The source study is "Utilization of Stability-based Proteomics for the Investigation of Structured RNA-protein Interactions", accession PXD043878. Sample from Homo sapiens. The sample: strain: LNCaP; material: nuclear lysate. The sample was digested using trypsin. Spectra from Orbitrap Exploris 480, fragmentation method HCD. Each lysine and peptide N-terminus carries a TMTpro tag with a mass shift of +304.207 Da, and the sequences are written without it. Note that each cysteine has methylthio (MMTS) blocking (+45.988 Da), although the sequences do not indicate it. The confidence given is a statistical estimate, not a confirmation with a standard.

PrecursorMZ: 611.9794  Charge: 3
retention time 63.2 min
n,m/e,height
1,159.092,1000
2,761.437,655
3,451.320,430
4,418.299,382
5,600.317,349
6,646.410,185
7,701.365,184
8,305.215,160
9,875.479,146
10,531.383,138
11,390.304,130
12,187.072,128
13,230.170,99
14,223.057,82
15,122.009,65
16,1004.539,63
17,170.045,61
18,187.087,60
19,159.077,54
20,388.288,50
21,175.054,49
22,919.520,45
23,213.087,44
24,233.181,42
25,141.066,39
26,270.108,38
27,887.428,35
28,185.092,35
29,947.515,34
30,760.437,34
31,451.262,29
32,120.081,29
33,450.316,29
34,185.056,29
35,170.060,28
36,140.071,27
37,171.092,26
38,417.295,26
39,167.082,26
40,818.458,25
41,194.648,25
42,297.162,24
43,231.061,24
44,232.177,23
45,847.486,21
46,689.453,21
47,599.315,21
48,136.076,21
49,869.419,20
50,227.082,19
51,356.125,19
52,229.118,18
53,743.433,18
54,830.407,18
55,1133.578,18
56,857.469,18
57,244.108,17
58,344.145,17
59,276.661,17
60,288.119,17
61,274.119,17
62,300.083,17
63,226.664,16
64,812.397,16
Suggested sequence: ILDDWGETCK
Reliability: confident, 99%
Could also be: none
Modifications: only the fixed ones | Molecular formula: C68[13C]14H130N14[15N]4O24S2 | Mass error: -7.3 ppm | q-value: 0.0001 | Source protein: Mesencephalic astrocyte-derived neurotrophic factor (MANF, P55145) | Taxon: Homo sapiens | Measured neutral mass: 1832.916 Da
Ion assignments: 159.092 -> immonium W | 761.437 -> b4 | 451.320 -> y1 | 418.299 -> b1 | 600.317 -> y2 | 646.410 -> b3 | 701.365 -> y3 | 305.215 -> tag ion | 531.383 -> b2 | 390.304 -> a1 | 187.072 -> int(GE) | 1004.539 -> b6 | 159.077 -> int(GE-CO) | 919.520 -> a5 | 270.108 -> int(GET-H2O) | 887.428 -> y5 | 947.515 -> b5 | 231.061 -> int(DD) | 869.419 -> y5-H2O | 229.118 -> int(LD) | 743.433 -> b4-H2O | 830.407 -> y4 | 1133.578 -> b7 | 244.108 -> int(WG) | 344.145 -> int(LDD) | 288.119 -> int(GET) | 812.397 -> y4-H2O